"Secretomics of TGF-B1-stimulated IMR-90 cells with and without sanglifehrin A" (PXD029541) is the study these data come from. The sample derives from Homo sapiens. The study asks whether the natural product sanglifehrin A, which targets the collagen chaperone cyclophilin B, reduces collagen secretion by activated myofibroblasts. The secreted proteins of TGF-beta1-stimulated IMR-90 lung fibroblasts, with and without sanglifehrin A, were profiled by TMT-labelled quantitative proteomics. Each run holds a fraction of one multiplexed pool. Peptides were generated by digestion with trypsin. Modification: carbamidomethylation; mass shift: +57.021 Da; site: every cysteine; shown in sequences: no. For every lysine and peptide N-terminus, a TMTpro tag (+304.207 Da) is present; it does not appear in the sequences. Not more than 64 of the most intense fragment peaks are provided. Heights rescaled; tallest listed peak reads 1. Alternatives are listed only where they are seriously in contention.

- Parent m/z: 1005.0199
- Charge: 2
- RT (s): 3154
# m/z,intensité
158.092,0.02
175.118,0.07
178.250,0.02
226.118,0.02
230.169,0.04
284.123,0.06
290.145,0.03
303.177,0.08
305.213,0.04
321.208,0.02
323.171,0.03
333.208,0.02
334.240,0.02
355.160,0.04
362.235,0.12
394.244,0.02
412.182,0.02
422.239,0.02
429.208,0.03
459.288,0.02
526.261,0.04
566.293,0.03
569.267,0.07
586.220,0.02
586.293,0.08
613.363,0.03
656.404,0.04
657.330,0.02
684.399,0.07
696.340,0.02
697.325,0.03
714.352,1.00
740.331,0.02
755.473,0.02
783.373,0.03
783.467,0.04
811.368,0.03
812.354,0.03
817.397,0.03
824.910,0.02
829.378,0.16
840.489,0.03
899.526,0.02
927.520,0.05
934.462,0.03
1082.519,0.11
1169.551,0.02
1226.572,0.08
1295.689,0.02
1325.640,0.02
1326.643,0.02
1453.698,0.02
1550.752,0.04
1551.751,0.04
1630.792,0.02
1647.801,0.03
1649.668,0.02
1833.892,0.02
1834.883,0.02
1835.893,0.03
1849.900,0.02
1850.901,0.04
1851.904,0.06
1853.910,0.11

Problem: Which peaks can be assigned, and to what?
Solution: {"y1 +R": 175.118, "y3 +AG": 303.177, "y6 +PGE": 586.293, "y7 +A": 657.330, "y8 +G": 714.352, "y9 +N[Deamidated]": 829.378, "y12 +PGV": 1082.519, "y13 +S": 1169.551, "y14 +G": 1226.572, "y15 +V": 1325.640, "y17 +GA": 1453.698, "y18 +P": 1550.752, "y19 +P": 1647.801, "b1 +G": 362.235, "b2 +P": 459.288, "b4 +PG": 613.363, "b5 +A": 684.399, "b6 +V": 783.467, "b7 +G": 840.489, "b8 +S": 927.520, "b12": 1295.689, "y1-NH3": 158.092, "y6-NH3": 569.267, "y8-H2O": 696.340, "y8-NH3": 697.325, "y9-H2O": 811.368, "y9-NH3": 812.354, "y19-NH3": 1630.792, "a1": 334.240, "a5": 656.404, "a6": 755.473, "a8": 899.526, "int(PGA)": 226.118, "int(PGE)": 284.123, "int(PPGA)": 323.171, "int(APGE)": 355.160, "int(PGEAG)": 412.182, "int(PPGAV)": 422.239, "cleaved tag": 305.213, "y15 isotope": 1326.643, "y18 isotope": 1551.751}

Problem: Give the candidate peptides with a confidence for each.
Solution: GPPGAVGSPGVN[Deamidated]GAPGEAGR (confidence 0.99)

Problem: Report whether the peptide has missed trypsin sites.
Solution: None were missed.

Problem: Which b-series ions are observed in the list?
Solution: b1, b2, b4, b5, b6, b7, b8 and b12.